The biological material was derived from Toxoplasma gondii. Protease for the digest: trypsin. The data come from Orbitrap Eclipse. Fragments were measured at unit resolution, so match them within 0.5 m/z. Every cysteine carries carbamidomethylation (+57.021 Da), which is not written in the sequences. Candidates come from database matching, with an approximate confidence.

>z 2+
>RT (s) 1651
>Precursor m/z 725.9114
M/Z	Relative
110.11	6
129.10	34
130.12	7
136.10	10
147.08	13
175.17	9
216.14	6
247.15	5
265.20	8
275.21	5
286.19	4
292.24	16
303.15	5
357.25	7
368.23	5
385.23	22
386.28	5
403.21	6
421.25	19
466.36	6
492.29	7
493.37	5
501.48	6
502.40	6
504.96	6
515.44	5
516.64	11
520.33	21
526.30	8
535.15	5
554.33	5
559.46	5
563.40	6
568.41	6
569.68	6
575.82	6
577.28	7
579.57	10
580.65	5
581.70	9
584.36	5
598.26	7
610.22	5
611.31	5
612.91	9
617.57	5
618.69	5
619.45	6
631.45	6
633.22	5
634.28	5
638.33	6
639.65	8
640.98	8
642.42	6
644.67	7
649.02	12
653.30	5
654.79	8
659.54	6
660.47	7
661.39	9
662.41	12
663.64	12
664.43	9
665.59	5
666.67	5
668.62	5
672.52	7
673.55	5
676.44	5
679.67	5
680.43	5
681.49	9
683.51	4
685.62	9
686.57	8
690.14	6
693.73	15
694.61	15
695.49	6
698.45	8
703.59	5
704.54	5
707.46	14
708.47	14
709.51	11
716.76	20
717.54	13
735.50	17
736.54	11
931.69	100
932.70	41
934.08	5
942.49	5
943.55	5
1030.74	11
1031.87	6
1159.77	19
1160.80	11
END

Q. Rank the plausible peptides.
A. YKEVPVPVHVQR
Confidence: very strong

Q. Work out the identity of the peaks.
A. 110.11 (Imm-H), 175.17 (y1), 275.21 (b2-NH3), 286.19 (y2-NH3), 292.24 (b2), 385.23 (y3-NH3), 386.28 (y3-NH3 isotope), 403.21 (b3-H2O), 421.25 (b3), 492.29 (a4), 502.40 (b4-H2O), 520.33 (b4), 698.45 (b6-H2O), 735.50 (y6), 736.54 (y6 isotope), 931.69 (y8), 932.70 (y8 isotope), 1030.74 (y9), 1031.87 (y9 isotope), 1159.77 (y10), 1160.80 (y10 isotope)

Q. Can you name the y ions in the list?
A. y1, y6, y8, y9 and y10.

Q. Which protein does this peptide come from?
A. Alveolin domain containing intermediate filament IMC4 (ALV4, A0A125YPZ0), residues 272 to 283.

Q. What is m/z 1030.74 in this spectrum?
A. The ion at m/z 1030.74 is y9, corresponding to the last 9 residues (VPVPVHVQR), charge 1+.

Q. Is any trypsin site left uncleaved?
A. 1, on the C-terminal side of K2.